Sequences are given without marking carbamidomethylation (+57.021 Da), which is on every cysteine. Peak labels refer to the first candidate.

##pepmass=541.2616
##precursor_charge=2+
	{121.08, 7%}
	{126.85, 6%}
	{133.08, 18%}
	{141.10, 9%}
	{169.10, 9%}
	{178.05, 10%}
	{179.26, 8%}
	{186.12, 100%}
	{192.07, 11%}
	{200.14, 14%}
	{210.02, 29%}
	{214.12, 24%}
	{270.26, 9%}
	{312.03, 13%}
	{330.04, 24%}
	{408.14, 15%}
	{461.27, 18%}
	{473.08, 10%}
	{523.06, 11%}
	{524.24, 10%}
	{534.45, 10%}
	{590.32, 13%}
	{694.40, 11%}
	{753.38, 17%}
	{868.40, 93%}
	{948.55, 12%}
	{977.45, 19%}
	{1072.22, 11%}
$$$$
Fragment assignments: 461.27: y4 | 590.32: y5 +E | 753.38: y6 +Y | 868.40: y7 +D | 214.12: b2 +NV | 186.12: a2 | 408.14: internal DYE
Top candidate: NVDYEVQSK
P(correct): 99%
Could also be: none
Modifications: none
Elemental formula: C46H72N12O18
Matched intensity: 52%
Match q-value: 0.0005
From protein: NADH dehydrogenase [ubiquinone] 1 alpha subcomplex subunit 10, mitochondrial (ND-42, P91929)
Residues: 250-258
Neutral mass: 1080.509 Da
Residues whose order the peaks leave open: N1-V2, V6-K9

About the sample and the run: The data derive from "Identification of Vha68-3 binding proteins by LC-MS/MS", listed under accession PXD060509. The analysed material came from Drosophila melanogaster. Sample conditions: strain: S2 cell line; material: cells; extract: anti-HA immunoprecipitate, in-gel digest. The protease here was trypsin. Acquired on Orbitrap Fusion Lumos. Fragment m/z values are singly charged equivalents where a charge could be assigned, and as recorded otherwise.